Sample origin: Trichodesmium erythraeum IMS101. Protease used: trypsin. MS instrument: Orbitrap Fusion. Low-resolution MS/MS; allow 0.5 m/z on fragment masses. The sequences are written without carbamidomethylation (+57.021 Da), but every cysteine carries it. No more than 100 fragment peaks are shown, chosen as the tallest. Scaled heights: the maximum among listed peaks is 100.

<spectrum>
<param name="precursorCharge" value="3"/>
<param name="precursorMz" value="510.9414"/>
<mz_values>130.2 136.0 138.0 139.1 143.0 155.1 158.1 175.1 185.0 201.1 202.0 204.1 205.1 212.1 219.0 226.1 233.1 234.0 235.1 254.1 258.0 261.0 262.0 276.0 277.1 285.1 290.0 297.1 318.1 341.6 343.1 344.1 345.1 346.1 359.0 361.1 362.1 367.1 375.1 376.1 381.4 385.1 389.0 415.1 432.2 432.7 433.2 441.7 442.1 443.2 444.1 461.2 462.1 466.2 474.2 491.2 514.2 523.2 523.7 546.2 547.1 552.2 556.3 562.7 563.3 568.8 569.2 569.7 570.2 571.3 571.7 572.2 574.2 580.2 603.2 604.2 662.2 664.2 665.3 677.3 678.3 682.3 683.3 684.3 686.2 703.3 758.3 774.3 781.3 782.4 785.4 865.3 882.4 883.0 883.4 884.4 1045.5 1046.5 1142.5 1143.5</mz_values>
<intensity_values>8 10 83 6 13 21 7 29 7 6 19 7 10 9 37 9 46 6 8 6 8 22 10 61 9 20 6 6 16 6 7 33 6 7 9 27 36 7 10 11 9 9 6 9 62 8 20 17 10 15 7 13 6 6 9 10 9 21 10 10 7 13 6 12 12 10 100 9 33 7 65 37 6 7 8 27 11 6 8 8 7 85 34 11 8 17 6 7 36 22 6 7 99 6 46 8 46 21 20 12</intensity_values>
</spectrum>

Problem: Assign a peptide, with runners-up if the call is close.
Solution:
#1 AM(+15.99)GLPYTVLHGSIR (very strong)

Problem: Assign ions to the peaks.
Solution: 569.2 [y5+], 882.4 [y8+], 682.3 [y6+], 571.7 [y10++], 432.2 [y4+], 276.0 [b3+], 1045.5 [y9+], 219.0 [b2+], 781.3 [y7+], 683.3 [y6+ M+1], 175.1 [y1+], 361.1 [a4+], 782.4 [y7+ M+1], 1046.5 [y9+ M+1], 523.2 [y9++], 1142.5 [y10+], 285.1 [y5++], 441.7 [y8++], 1143.5 [y10+ M+1], 136.0 [imm Y], 375.1 [y3+], 665.3 [y6-NH3+], 258.0 [b3-H2O+], 158.1 [y1-NH3+], 341.6 [y6++], 389.0 [b4+], 201.1 [b2-H2O+]

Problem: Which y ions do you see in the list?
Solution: y1, y3, y4, y5, y6, y7, y8, y9 and y10.